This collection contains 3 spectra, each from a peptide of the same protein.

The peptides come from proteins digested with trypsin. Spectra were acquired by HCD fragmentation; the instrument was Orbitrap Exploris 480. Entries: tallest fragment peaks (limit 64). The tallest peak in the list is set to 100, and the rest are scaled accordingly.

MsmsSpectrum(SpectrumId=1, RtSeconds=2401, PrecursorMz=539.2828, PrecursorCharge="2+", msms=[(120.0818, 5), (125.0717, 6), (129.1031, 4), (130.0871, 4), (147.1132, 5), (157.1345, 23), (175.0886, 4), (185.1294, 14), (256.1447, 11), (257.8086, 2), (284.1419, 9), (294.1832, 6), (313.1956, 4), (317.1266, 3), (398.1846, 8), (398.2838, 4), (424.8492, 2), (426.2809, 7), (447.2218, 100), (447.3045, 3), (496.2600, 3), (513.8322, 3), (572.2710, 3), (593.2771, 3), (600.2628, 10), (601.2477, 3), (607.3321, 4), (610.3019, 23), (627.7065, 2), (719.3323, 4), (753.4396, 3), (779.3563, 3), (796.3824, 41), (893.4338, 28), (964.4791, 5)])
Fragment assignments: y1 147.1132; y2 294.1832; y3 496.2600; y4 610.3019; y5 796.3824; y6 893.4338; y6(2+) 447.2218; y7 964.4791; b2 185.1294; y1-H2O 129.1031; y1-NH3 130.0871; y4-NH3 593.2771; y5-NH3 779.3563; a2 157.1345; internal-PW-CO 256.1447; internal-PW 284.1419; internal-NW(ox) 317.1266; internal-PWN 398.1846; internal-PWNW(ox) 600.2628; imm(F) 120.0818
First choice: LAPWNW(ox)FK, 90%

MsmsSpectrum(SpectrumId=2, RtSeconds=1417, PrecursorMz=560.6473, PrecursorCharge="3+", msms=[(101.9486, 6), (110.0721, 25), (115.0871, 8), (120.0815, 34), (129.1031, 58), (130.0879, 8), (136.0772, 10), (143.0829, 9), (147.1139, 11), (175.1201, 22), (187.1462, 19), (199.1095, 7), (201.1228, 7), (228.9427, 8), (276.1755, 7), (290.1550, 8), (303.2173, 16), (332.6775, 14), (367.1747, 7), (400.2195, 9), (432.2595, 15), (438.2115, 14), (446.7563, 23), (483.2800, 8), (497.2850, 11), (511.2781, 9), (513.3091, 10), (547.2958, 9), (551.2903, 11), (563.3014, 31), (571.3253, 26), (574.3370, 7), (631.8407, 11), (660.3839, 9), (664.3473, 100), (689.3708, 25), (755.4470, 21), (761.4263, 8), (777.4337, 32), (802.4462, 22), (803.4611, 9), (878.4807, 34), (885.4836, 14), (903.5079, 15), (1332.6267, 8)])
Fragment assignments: y1 175.1201; y2 303.2173; y3 432.2595; y4 563.3014; y5 664.3473; y5(2+) 332.6775; y6 777.4337; y7 878.4807; y10(2+) 574.3370; y11(2+) 631.8407; b2 143.0829; b3 290.1550; b7 689.3708; b8 802.4462; b9 903.5079; b9-H2O 885.4836; a2 115.0871; internal-KN(deam)GV 400.2195; imm(F) 120.0815
First choice: AAFKN(deam)GVLTITMEKR, 98%

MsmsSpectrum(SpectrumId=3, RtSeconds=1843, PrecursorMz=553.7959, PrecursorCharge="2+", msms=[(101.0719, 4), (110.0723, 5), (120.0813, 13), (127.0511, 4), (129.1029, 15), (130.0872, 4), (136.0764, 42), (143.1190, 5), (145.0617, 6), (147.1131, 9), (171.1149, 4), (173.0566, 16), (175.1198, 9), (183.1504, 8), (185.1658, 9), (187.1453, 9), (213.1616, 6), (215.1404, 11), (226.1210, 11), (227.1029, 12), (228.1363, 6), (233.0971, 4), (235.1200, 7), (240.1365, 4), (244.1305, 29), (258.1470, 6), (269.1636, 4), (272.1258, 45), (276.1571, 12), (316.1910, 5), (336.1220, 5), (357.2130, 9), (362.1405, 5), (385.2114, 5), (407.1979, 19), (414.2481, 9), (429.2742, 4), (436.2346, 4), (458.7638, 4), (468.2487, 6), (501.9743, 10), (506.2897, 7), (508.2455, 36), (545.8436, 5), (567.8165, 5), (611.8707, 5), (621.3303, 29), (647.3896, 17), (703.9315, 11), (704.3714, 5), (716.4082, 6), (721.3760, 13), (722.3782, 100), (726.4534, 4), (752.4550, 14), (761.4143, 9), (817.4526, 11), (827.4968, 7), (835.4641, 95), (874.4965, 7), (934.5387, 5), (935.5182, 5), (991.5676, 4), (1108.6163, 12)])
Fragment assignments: y1 147.1131; y2 276.1571; y3 407.1979; y4 508.2455; y5 621.3303; y6 722.3782; y7 835.4641; y8 934.5387; b2 173.0566; b3 272.1258; b4 385.2114; y1-H2O 129.1029; y1-NH3 130.0872; y2-H2O 258.1470; y6-H2O 704.3714; y7-H2O 817.4526; y8-H2O(2+) 458.7638; b5-H2O 468.2487; a2 145.0617; a3 244.1305; a4 357.2130; internal-VL-CO 185.1658; internal-LT-CO 187.1453; internal-VL 213.1616; internal-LT 215.1404; internal-TM 233.0971; internal-TIT 316.1910; internal-TME 362.1405; internal-LTIT 429.2742
First choice: N(deam)GVLTITMEK, 98%

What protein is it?
Hsp20/alpha crystallin family protein (C3Y92_06030, A0A4V0YQM5, Solidesulfovibrio carbinolicus).

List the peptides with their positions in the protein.
LAPWNWFK (8-15), AAFKNGVLTITMEKR (160-174), NGVLTITMEK (164-173).

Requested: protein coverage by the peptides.
They cover 23 of 189 residues (12%).